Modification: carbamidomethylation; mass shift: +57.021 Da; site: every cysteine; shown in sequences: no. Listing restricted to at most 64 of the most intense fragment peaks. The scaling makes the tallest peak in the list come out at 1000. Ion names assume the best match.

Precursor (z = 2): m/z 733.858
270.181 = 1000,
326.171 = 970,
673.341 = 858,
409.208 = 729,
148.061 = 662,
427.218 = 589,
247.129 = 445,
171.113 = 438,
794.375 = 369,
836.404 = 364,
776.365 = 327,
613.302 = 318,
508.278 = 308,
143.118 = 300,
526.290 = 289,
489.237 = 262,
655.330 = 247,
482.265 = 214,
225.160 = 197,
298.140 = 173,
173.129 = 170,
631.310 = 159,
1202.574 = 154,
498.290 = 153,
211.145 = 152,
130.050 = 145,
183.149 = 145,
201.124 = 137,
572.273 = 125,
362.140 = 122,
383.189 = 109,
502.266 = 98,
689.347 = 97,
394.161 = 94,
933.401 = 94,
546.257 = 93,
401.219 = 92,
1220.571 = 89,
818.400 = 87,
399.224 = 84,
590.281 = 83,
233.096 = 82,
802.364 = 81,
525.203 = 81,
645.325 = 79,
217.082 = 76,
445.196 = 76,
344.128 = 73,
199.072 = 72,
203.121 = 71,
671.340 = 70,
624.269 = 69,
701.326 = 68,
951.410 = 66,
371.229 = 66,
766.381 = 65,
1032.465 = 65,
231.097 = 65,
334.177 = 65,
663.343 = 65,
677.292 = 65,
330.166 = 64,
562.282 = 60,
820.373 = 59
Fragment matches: y1-H2O = 130.050 | a2 = 143.118 | y1 = 148.061 | b2 = 171.113 | int(TV-CO) = 173.129 | int(PL-CO) = 183.149 | int(DT-H2O) = 199.072 | int(TV) = 201.124 | int(PL) = 211.145 | int(DT) = 217.082 | int(TE) = 231.097 | int(MT) = 233.096 | y2 = 247.129 | b3 = 270.181 | int(PLD) = 326.171 | y3-H2O = 330.166 | int(MTE-H2O) = 344.128 | int(MTE) = 362.140 | int(TEY) = 394.161 | b4 = 401.219 | int(PLDT) = 427.218 | y4-H2O = 445.196 | int(YPLD) = 489.237 | b5 = 502.266 | int(MTEY) = 525.203 | int(PLDTV) = 526.290 | b6-H2O = 613.302 | b6 = 631.310 | y6-H2O = 655.330 | y6 = 673.341 | a7 = 766.381 | b7-H2O = 776.365 | b7 = 794.375 | y7-H2O = 818.400 | y7 = 836.404 | b11-H2O = 1202.574 | b11 = 1220.571
Suggested sequence: GLVMTEYPLDTVE
Confidence in the match: 0.99
Calculated monoisotopic mass: 1465.7010 Da; Explained intensity: 74%; Bonds covered: 8 of 12; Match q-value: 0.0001; Protein: Bifunctional lysine-specific demethylase and histidyl-hydroxylase (LOC113505739, A0A7E5WU31); Stretches of unproven order: G1-L2, P8-T11

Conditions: Species in the dataset: Spodoptera frugiperda and Trichoplusia ni. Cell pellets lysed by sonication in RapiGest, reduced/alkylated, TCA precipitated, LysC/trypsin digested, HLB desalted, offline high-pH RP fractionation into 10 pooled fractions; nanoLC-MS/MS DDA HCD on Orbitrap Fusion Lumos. The sample: strain: High Five; material: cells; extract: tryptic peptides, high pH reversed-phase prefractionated; method: MaxQuant Andromeda peak list, HCD FTMS. Enzyme used for proteolysis: trypsin. Where isotope peaks gave a fragment's charge, it was converted to its singly charged m/z.